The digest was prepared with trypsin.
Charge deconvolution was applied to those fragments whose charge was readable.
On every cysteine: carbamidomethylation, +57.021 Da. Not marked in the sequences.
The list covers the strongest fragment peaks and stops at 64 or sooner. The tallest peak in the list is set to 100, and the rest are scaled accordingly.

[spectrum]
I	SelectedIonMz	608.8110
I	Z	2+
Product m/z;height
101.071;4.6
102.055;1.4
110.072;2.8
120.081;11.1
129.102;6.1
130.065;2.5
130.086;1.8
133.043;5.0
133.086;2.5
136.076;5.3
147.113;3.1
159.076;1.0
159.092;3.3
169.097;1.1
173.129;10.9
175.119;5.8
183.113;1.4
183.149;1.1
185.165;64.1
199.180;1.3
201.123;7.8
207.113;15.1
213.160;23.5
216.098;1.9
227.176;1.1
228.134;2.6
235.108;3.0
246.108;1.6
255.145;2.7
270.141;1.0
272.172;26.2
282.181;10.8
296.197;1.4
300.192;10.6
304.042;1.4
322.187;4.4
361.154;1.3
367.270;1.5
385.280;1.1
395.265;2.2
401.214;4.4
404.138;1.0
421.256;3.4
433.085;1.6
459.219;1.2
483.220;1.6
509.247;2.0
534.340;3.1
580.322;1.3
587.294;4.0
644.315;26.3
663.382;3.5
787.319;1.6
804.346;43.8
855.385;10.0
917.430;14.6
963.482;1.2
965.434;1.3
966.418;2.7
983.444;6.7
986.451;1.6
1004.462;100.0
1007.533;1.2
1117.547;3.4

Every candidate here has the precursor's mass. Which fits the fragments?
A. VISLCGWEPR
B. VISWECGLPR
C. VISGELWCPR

Answer: A

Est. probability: 0.99
Fragment ions: imm. E (102.055), imm. C(cam) (133.043), imm. W (159.092), int. IS-CO (173.129), y1 (175.119), int. IS-H2O (183.113), a2 (185.165), int. IS (201.123), b2 (213.160), y2-NH3 (255.145), y2 (272.172), b3-H2O (282.181), b3 (300.192), int. SLC (361.154), b4-H2O (395.265), y3 (401.214), int. CGW (404.138), y7++ (459.219), y4 (587.294), y5 (644.315), y6-NH3 (787.319), y6 (804.346), y7 (917.430), y8-H2O (986.451), y8 (1004.462), y9 (1117.547)